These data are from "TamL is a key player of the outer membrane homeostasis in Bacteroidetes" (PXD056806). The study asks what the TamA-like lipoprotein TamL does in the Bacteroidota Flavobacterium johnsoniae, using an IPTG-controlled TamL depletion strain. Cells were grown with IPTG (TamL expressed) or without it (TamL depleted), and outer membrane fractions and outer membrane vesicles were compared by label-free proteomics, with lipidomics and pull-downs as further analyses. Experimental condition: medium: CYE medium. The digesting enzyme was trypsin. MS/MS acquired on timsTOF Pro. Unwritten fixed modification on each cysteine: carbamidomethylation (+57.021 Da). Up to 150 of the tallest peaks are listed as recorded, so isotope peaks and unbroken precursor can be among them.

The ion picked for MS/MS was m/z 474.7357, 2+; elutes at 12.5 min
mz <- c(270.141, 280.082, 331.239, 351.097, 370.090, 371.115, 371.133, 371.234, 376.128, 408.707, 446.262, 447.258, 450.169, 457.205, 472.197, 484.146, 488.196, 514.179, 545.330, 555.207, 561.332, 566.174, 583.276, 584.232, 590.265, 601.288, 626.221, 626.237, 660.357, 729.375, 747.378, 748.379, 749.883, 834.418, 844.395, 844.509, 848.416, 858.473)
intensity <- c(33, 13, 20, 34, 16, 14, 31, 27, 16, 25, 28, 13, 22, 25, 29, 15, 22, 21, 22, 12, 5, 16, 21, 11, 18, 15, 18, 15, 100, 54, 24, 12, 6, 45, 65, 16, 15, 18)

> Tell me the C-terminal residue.
Lysine (K).

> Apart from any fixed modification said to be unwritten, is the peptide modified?
No reportable modification.

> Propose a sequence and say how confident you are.
1. NSSDVDAIK [confident]

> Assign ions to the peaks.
{"331.239": "y3", "446.262": "y4", "545.330": "y5", "660.357": "y6", "747.378": "y7", "834.418": "y8", "729.375": "y7-H2O", "408.707": "y8-H2O^2", "748.379": "y7 iso1"}